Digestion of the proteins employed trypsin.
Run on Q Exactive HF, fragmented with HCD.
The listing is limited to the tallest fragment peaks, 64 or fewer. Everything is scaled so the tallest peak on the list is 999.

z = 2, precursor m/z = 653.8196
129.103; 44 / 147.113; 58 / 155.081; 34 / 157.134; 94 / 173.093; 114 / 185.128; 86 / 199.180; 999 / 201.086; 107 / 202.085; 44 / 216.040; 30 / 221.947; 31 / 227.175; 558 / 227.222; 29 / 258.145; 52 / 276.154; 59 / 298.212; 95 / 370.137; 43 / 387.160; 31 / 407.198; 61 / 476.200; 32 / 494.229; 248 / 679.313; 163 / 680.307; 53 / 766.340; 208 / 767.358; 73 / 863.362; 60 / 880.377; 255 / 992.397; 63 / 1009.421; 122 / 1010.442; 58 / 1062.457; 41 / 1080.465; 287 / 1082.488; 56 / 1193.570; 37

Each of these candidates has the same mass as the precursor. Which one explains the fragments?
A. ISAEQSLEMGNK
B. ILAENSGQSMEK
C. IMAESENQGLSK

B, ILAENSGQSMEK. Ion types: b and y; matched: 2 for A, 11 for B and 2 for C.

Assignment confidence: 99%
Ion assignments: y1-H2O (129.10); y1 (147.11); internal LA-CO (157.13); internal AE-CO (173.09); internal LA (185.13); a2 (199.18); internal AE (201.09); b2 (227.18); y2-H2O (258.15); y2 (276.15); b3 (298.21); internal NSGQ (387.16); y3 (407.20); y4 (494.23); y6 (679.31); y7 (766.34); y8-NH3 (863.36); y8 (880.38); y9-NH3 (992.40); y9 (1009.42); y10-H2O (1062.46); y10 (1080.47)